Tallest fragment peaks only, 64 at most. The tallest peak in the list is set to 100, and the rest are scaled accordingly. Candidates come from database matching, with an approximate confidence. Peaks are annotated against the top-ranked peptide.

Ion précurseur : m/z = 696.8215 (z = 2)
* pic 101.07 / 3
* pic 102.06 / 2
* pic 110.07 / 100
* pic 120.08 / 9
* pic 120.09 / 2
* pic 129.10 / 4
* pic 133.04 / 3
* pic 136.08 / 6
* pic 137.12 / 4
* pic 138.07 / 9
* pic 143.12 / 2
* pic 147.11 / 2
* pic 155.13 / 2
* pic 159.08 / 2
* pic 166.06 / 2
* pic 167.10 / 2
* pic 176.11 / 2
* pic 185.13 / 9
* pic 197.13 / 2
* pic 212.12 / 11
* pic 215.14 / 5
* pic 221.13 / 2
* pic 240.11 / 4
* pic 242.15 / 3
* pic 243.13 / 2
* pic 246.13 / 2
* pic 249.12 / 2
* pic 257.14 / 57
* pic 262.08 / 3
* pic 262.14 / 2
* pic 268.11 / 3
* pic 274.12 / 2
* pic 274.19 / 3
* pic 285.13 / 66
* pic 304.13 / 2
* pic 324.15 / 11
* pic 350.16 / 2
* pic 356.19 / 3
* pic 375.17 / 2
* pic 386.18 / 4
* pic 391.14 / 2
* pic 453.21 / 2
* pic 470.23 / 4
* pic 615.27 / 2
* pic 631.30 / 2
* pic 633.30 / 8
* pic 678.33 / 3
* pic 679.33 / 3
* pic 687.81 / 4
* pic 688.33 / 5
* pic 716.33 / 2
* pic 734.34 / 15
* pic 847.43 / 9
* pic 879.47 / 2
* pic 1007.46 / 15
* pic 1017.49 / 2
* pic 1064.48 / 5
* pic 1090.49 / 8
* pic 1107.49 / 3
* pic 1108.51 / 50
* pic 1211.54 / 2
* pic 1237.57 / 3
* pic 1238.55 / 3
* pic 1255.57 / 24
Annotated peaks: 185.13: y1; 242.15: y2; 356.19: y3; 470.23: y4; 633.30: y5; 734.34: y6; 847.43: y7; 1007.46: y8; 1108.51: y9; 1255.57: y10; 285.13: b2; 386.18: b3; 453.21: y4-NH3; 1090.49: y9-H2O; 1237.57: y10-H2O; 1238.55: y10-NH3; 257.14: a2; 197.13: LT-H2O internal; 215.14: LT internal; 221.13: FT-CO internal; 246.13: C[Carbamidomethyl]L-CO internal; 249.12: FT internal; 262.08: TC[Carbamidomethyl] internal; 274.12: C[Carbamidomethyl]L internal; 375.17: TC[Carbamidomethyl]L internal; 110.07: H immonium; 120.08: F immonium; 133.04: C(cam) immonium; 136.08: Y immonium
Top candidate: HFTC[Carbamidomethyl]LTYNNGR[Label:13C(6)15N(4)] (99%)
Modified residues: carbamidomethylation on C4 and a heavy SILAC label on R11 | Molecular formula: C53[13C]6H87N15[15N]4O18S | Calculated mass: 1391.6280 Da | Error: +0.3 ppm | Cleavages seen: 10 of 10 | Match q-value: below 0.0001 | Species: Homo sapiens

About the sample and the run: Material from Homo sapiens was analysed. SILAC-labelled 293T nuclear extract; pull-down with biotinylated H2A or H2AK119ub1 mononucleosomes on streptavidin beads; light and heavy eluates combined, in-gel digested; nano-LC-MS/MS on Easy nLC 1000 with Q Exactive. Recorded for this sample: strain: HEK293T; material: nuclear extract pull-down; extract: mononucleosome pull-down, in-gel digest; bait: H2AK119ub1 mononucleosome and unmodified H2A mononucleosome mixed. Peptides were produced with trypsin as the protease. Instrument used: Q Exactive. Fragmentation used: HCD.